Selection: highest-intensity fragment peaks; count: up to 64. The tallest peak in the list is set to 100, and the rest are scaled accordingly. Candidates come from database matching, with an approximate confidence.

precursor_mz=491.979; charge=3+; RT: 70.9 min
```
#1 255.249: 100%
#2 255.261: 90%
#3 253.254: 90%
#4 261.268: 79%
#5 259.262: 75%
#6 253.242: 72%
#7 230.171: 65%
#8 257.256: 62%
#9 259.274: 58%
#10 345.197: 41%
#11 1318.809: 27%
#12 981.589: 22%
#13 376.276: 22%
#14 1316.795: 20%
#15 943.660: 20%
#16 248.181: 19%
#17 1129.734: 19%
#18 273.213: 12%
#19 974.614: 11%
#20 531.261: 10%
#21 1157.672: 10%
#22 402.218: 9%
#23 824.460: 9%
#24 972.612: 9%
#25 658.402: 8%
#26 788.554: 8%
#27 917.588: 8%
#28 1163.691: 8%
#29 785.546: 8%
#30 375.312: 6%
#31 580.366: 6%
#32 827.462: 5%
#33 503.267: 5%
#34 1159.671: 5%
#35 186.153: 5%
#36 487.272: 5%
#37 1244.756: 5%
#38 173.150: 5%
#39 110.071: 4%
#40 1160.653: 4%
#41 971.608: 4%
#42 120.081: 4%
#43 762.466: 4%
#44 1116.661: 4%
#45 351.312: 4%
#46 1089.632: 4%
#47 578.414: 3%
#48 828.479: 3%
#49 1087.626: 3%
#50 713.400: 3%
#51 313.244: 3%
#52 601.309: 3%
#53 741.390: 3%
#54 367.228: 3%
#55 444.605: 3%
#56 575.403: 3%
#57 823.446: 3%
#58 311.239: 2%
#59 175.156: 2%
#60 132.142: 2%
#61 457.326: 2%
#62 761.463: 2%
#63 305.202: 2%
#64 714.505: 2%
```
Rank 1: [TMT6plex]-N[Deamidated]GEPLK[TMT6plex]K[TMT6plex] - 60%; none of these - 40%
Explained peaks:
```
#1 255.249: 100% [unknown]
#2 255.261: 90% [unknown]
#3 253.254: 90% [unknown]
#4 261.268: 79% [unknown]
#5 259.262: 75% [unknown]
#6 253.242: 72% [unknown]
#7 230.171: 65% [cleaved tag]
#8 257.256: 62% [unknown]
#9 259.274: 58% [unknown]
#10 345.197: 41% [b1]
#11 1318.809: 27% [unknown]
#12 981.589: 22% [unknown]
#13 376.276: 22% [y1]
#14 1316.795: 20% [unknown]
#15 943.660: 20% [unknown]
#16 248.181: 19% [unknown]
#17 1129.734: 19% [y6]
#18 273.213: 12% [unknown]
#19 974.614: 11% [unknown]
#20 531.261: 10% [b3]
#21 1157.672: 10% [unknown]
#22 402.218: 9% [b2]
#23 824.460: 9% [unknown]
#24 972.612: 9% [unknown]
#25 658.402: 8% [unknown]
#26 788.554: 8% [unknown]
#27 917.588: 8% [unknown]
#28 1163.691: 8% [unknown]
#29 785.546: 8% [unknown]
#30 375.312: 6% [unknown]
#31 580.366: 6% [unknown]
#32 827.462: 5% [unknown]
#33 503.267: 5% [a3]
#34 1159.671: 5% [unknown]
#35 186.153: 5% [unknown]
#36 487.272: 5% [unknown]
#37 1244.756: 5% [unknown]
#38 173.150: 5% [unknown]
#39 110.071: 4% [unknown]
#40 1160.653: 4% [unknown]
#41 971.608: 4% [unknown]
#42 120.081: 4% [unknown]
#43 762.466: 4% [unknown]
#44 1116.661: 4% [unknown]
#45 351.312: 4% [unknown]
#46 1089.632: 4% [unknown]
#47 578.414: 3% [unknown]
#48 828.479: 3% [unknown]
#49 1087.626: 3% [unknown]
#50 713.400: 3% [a5]
#51 313.244: 3% [unknown]
#52 601.309: 3% [unknown]
#53 741.390: 3% [b5]
#54 367.228: 3% [unknown]
#55 444.605: 3% [unknown]
#56 575.403: 3% [unknown]
#57 823.446: 3% [unknown]
#58 311.239: 2% [unknown]
#59 175.156: 2% [unknown]
#60 132.142: 2% [unknown]
#61 457.326: 2% [unknown]
#62 761.463: 2% [unknown]
#63 305.202: 2% [unknown]
#64 714.505: 2% [unknown]
```

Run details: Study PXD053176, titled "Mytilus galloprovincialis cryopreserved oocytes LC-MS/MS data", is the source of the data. The sample comes from Mytilus galloprovincialis. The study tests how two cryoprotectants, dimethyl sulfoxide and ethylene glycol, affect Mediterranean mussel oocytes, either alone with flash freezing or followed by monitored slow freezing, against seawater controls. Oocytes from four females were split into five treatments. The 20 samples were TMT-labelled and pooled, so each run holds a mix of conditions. Enzyme used for proteolysis: trypsin. Recorded on LTQ Orbitrap Elite.